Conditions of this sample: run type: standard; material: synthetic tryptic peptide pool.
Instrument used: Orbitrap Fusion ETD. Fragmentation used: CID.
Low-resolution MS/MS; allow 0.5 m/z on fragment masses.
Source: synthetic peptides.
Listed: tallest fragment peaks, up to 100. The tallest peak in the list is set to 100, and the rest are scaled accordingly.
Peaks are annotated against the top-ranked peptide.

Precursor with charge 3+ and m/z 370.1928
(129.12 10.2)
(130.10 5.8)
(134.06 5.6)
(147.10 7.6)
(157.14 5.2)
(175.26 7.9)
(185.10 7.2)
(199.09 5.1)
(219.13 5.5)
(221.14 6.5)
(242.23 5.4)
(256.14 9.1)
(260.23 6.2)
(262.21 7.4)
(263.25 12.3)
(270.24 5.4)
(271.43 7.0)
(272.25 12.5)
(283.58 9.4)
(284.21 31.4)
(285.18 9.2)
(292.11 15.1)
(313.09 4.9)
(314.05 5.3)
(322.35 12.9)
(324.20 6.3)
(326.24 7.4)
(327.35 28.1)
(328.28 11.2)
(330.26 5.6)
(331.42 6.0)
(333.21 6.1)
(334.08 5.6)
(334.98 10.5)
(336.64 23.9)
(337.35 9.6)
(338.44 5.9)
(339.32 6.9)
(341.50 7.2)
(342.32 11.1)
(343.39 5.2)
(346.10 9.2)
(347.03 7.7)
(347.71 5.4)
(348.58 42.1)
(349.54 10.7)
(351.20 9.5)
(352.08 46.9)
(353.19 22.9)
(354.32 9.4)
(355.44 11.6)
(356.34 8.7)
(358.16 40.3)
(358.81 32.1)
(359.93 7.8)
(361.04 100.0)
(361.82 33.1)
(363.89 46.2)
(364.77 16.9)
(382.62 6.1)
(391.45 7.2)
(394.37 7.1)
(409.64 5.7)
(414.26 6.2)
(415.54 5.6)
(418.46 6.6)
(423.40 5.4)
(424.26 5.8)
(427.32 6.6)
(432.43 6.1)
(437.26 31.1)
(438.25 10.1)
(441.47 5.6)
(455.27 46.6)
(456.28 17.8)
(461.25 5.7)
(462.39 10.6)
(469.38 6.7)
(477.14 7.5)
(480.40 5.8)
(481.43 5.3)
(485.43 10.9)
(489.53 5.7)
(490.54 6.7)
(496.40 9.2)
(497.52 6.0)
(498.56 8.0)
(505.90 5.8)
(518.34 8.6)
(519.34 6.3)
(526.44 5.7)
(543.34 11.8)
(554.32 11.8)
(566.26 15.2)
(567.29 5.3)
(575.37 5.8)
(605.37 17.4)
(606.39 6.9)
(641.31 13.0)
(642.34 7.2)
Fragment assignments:
m/z 348.58: y(5)²⁺
m/z 437.26: y(3)
m/z 327.35: b(3)
m/z 336.64: b(6)²⁺
m/z 566.26: y(4)
m/z 322.35: y(2)
m/z 272.25: b(5)²⁺
m/z 543.34: b(5)
m/z 438.25: y(3) isotope
m/z 283.58: y(4)²⁺
m/z 414.26: b(4)
m/z 567.29: y(4) isotope
Interpretation: KVVSEEDFR
P(correct): 99%
Modifications: none | Theoretical neutral mass: 1107.5560 Da | Precursor error: +0.5 ppm | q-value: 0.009 | Measured neutral mass: 1107.557 Da | Order taken from the database: K1-V3, F8-R9